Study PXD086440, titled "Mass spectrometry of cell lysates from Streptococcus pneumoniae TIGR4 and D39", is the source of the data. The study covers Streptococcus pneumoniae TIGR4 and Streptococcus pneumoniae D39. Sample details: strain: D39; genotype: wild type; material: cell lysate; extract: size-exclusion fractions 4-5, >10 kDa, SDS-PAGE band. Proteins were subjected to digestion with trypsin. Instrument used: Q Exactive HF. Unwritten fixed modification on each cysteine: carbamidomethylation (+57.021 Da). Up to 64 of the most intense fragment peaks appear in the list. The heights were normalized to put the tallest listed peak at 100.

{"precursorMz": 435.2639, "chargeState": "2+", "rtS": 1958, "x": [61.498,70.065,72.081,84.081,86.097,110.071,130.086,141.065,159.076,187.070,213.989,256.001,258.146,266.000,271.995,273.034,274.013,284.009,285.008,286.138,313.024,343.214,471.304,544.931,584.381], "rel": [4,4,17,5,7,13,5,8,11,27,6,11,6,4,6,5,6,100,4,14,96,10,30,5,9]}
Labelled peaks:
70.065 immonium P
72.081 immonium V
84.081 immonium K-NH3
86.097 immonium L/I
130.086 y1-NH3
159.076 a2
187.070 b2
258.146 a3
286.138 b3
471.304 y4
584.381 y5
Peptide call: GEVLPARK - 90%
PTMs: none | Precursor mass error: +0.2 ppm | Bond coverage: 3 of 7 | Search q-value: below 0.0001 | Protein's organism: Streptococcus pneumoniae | Precursor neutral mass: 868.513 Da | Residues whose order the peaks leave open: G1-E2, P5-K8